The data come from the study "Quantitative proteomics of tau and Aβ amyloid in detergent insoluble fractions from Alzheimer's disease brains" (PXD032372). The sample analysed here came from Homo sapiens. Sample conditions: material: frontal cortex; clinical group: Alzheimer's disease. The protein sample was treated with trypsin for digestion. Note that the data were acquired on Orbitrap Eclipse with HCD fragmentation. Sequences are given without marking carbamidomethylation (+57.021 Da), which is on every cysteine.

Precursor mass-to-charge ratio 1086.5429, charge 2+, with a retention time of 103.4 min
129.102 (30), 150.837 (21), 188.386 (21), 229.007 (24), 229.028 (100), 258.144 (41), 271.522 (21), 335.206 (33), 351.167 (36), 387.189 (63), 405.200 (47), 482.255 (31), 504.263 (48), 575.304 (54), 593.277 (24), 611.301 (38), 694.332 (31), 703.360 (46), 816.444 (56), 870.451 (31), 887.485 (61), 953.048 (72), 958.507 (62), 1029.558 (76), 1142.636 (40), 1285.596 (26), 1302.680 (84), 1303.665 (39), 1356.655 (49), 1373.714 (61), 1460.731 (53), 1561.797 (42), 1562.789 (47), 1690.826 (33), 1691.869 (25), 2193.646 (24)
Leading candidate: [Gln->pyro-Glu]-QKLEETSACLAAALQAVEEK (0.99)
Mods: cyclisation to pyroglutamate on the N-terminus
Calculated mass: 2171.0780 Da
Cleavages seen: 14 of 19
Protein: Caskin-1 (CASKIN1, Q8WXD9)
Location: 1371-1390
Organism: Homo sapiens
Observed mass: 2171.071 Da
Order not fixed by the main ion series: Q1-E4, E18-K20
Fragment ions:
mz,ion
1302.68,y12
1029.56,y10
387.19,y3-18
958.51,y9
887.49,y8
1373.71,y13
816.44,y7
575.30,y5
1460.73,y14
1356.66,b13
504.26,y4
405.20,y3
1562.79,y15 isotope
703.36,y6
1561.80,y15
258.14,y2-18
1142.64,y11
611.30,b5
335.21,b3-18
1690.83,y16
482.26,b4
870.45,y8-17
694.33,b6-18
129.10,y1-18
1285.60,b12